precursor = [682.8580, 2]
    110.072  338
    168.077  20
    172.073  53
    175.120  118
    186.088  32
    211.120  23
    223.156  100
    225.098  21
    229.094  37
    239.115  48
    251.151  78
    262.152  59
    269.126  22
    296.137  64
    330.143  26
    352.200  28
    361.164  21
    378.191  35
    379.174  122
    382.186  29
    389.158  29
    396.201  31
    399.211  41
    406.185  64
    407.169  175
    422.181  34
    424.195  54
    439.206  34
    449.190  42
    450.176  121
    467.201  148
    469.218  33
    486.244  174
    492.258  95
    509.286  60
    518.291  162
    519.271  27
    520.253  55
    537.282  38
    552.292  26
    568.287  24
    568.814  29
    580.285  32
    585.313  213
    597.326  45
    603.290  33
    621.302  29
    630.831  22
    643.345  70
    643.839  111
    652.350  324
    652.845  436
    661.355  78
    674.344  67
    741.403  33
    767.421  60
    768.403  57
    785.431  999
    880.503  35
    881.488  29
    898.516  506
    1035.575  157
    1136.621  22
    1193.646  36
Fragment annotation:
175.12  y1 +R
262.15  y2 +S
399.21  y3 +H
486.24  y4 +S
585.31  y5 +V
785.43  y7 +TV
898.52  y8 +I
1035.58  y9 +H
518.29  y9++
1136.62  y10 +T
568.81  y10++
1193.65  y11 +G
597.33  y11++
172.07  b1 +[Carbamyl]-Q
229.09  b2 +G
330.14  b3 +T
467.20  b4 +H
580.29  b5 +I
552.29  b10++
382.19  y3-NH3
469.22  y4-NH3
568.29  y5-NH3
767.42  y7-H2O
768.40  y7-NH3
880.50  y8-H2O
881.49  y8-NH3
509.29  y9-H2O++
449.19  b4-H2O
450.18  b4-NH3
439.21  a4
674.34  precursor-NH3++
211.12  int TH-CO
223.16  int HI-CO
225.10  int SH
239.12  int TH
251.15  int HI
296.14  int GTH
352.20  int THI
110.07  H immonium
Sequence: [Carbamyl]-QGTHITVVSHSR
Estimated confidence: very high, 99%
Runners-up: n/a
PTMs: carbamylation on the N-terminus
Chemical formula: C56H93N21O19
Error: +4.2 ppm
Explained intensity: 68%
Backbone bonds with an ion: 10 of 11
From protein: Pyruvate dehydrogenase E1 component subunit beta, mitochondrial (PDHB, P11177)
Protein's organism: Homo sapiens

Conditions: The analysed material came from Homo sapiens. The sample: clinical group: histologically normal; time: adult; material: heart; extract: basic reversed-phase peptide fractionation; method: basic reversed-phase fractionation, LTQ Orbitrap Velos; fraction: 18. Enzyme used for proteolysis: trypsin. The spectra were recorded with HCD fragmentation.